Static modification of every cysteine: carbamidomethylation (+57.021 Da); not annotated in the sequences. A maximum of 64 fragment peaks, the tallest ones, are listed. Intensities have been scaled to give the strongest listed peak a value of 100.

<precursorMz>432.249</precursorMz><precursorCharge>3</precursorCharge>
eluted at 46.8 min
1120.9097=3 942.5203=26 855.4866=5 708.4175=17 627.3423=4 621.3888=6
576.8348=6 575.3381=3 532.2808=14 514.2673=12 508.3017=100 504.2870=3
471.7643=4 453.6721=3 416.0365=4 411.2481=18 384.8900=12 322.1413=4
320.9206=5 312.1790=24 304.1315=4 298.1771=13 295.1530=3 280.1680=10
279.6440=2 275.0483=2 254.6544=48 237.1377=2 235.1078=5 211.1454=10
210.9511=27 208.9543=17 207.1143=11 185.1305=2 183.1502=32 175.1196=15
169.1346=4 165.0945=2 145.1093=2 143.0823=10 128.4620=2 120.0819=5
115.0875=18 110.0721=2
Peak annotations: 175.1196 [y1], 312.1790 [y2], 411.2481 [y3], 508.3017 [y4], 254.6544 [y4++], 621.3888 [y5], 708.4175 [y6], 855.4866 [y7], 942.5203 [y8], 471.7643 [y8++], 576.8348 [y10++], 384.8900 [y10+++], 143.0823 [b2], 295.1530 [y2-NH3], 115.0875 [a2], 183.1502 [int. PL-CO], 207.1143 [int. SF-CO], 211.1454 [int. PL], 235.1078 [int. SF], 237.1377 [int. VH], 280.1680 [int. PLS-H2O], 298.1771 [int. PLS], 304.1315 [int. SFS-H2O], 322.1413 [int. SFS], 532.2808 [int. PLSFS], 110.0721 [imm(H)], 120.0819 [imm(F)]
Best candidate: AAPLSFSLPVHR, near certain
PTMs: none | Molecular formula: C60H95N17O15 | Measured neutral mass: 1293.725 Da | Residues whose order the peaks leave open: P3-L4

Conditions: Organism(s): Homo sapiens. Fragmentation technique: HCD.